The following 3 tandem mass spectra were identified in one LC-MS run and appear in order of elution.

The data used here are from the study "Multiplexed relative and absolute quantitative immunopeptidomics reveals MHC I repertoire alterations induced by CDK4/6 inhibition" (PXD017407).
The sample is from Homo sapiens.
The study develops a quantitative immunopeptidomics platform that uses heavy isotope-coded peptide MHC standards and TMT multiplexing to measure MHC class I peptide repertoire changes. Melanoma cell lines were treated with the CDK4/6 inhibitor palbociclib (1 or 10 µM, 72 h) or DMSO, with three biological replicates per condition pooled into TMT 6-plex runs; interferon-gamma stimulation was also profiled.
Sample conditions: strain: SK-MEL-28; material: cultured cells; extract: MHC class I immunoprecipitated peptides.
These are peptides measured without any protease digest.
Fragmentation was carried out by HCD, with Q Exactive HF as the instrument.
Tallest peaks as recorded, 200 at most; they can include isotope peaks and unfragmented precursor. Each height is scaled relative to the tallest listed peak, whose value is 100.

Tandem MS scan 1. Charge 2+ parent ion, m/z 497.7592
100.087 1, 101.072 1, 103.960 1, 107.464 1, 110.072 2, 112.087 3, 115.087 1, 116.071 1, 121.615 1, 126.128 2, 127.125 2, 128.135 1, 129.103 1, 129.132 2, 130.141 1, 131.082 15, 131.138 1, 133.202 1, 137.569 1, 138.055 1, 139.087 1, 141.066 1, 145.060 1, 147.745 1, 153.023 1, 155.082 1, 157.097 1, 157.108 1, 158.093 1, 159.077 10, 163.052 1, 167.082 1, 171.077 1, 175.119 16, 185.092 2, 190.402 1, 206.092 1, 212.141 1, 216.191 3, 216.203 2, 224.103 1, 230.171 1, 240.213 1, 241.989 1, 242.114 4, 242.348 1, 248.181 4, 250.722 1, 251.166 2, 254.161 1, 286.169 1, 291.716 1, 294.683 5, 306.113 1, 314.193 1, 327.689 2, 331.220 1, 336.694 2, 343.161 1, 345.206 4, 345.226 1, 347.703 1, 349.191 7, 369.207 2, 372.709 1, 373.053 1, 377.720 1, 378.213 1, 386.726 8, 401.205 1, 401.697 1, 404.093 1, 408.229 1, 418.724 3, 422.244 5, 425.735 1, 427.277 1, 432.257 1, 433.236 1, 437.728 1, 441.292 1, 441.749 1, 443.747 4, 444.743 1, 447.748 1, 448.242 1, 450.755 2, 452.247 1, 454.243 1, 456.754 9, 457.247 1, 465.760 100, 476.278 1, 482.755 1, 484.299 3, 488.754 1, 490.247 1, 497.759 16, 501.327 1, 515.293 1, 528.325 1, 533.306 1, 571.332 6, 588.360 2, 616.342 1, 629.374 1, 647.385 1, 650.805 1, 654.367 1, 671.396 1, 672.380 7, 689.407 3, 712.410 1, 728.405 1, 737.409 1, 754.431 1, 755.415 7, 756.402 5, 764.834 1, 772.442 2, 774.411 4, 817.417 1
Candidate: SAM(+15.99)TSGIRR
Estimated probability: 0.99
Molecular formula: C38H71N15O14S; Precursor mass error: +1.3 ppm; Order taken from the database: G6-I7
What each peak is: 175.119 = y(1) +R; 331.220 = y(2) +R; 501.327 = y(4) +GI; 251.166 = y(4)^2; 588.360 = y(5) +S; 294.683 = y(5)^2; 689.407 = y(6) +T; 345.206 = y(6)^2; 418.724 = y(7)^2 +M(+15.99); 454.243 = y(8)^2 +A; 159.077 = b(2) +SA; 306.113 = b(3) +M(+15.99); 157.108 = y(1)-18; 158.093 = y(1)-17; 314.193 = y(2)-17; 427.277 = y(3)-17; 484.299 = y(4)-17; 571.332 = y(5)-17; 286.169 = y(5)-17^2; 671.396 = y(6)-18; 672.380 = y(6)-17; 336.694 = y(6)-17^2; 772.442 = y(7)-64; 386.726 = y(7)-64^2; 422.244 = y(8)-64^2; 141.066 = b(2)-18; 242.114 = b(3)-64; 343.161 = b(4)-64; 756.402 = b(8)-64; 401.697 = b(8)-18^2; 131.082 = a(2); 465.760 = precursor-64^2; 488.754 = precursor-18^2; 497.759 = precursor^2; 112.087 = imm. R-17

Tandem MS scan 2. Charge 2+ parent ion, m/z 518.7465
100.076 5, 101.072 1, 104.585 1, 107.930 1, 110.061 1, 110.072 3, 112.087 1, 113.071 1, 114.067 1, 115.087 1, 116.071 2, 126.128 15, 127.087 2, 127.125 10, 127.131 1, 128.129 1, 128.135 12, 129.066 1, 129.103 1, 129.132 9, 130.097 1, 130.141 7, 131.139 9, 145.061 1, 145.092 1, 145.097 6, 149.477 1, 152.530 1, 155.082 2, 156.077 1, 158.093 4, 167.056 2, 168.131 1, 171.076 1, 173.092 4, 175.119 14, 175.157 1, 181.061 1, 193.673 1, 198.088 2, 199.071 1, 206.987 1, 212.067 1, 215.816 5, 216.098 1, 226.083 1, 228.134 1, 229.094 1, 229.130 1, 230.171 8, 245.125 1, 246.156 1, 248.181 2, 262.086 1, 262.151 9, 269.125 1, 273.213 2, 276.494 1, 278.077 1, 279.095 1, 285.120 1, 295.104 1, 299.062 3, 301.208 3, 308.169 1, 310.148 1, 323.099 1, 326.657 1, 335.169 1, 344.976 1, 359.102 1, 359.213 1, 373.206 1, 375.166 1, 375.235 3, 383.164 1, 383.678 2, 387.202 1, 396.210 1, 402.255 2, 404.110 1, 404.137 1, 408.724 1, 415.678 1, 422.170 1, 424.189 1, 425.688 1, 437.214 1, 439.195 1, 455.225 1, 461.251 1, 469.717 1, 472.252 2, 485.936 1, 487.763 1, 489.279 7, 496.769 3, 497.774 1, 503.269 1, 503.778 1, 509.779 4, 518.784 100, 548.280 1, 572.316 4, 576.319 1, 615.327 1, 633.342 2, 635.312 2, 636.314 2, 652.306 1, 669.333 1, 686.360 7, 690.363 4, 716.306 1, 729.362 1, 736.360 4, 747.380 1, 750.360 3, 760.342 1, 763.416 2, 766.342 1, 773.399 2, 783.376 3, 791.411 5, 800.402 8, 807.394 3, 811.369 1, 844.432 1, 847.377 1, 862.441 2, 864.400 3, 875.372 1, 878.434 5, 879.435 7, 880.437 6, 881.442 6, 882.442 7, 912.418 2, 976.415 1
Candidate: ATNNM(+15.99)NLSR
Estimated probability: 0.99
Molecular formula: C39H69N15O16S; Precursor mass error: +1.6 ppm; Taxon: Homo sapiens; Order taken from the database: A1-T2
What each peak is: 175.119 = y(1) +R; 262.151 = y(2) +S; 375.235 = y(3) +L; 489.279 = y(4) +N; 636.314 = y(5) +M(+15.99); 750.360 = y(6) +N; 864.400 = y(7) +N; 173.092 = b(2) +AT; 158.093 = y(1)-17; 245.125 = y(2)-17; 472.252 = y(4)-17; 572.316 = y(5)-64; 310.148 = y(5)-17^2; 686.360 = y(6)-64; 800.402 = y(7)-64; 847.377 = y(7)-17; 424.189 = y(7)-17^2; 155.082 = b(2)-18; 269.125 = b(3)-18; 383.164 = b(4)-18; 145.097 = a(2); 112.087 = imm. R-17

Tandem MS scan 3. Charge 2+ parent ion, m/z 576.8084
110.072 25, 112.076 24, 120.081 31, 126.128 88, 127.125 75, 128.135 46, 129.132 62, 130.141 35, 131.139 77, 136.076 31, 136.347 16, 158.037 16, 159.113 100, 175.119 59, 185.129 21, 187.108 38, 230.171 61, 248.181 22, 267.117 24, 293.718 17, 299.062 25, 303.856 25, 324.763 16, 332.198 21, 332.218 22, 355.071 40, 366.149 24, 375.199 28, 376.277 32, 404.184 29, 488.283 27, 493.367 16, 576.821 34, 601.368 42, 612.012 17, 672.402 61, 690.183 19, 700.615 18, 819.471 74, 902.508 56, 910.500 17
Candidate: SVM(+15.99)FAILAER
Estimated probability: 0.99
Molecular formula: C51H85N13O15S; Precursor mass error: +1.2 ppm; Order taken from the database: S1-V2, A8-E9
What each peak is: 175.119 = y(1) +R; 375.199 = y(3) +AE; 488.283 = y(4) +L; 601.368 = y(5) +I; 672.402 = y(6) +A; 819.471 = y(7) +F; 187.108 = b(2) +SV; 902.508 = y(8)-64; 159.113 = a(2); 332.198 = int FAI; 366.149 = int M(+15.99)FA; 120.081 = imm. F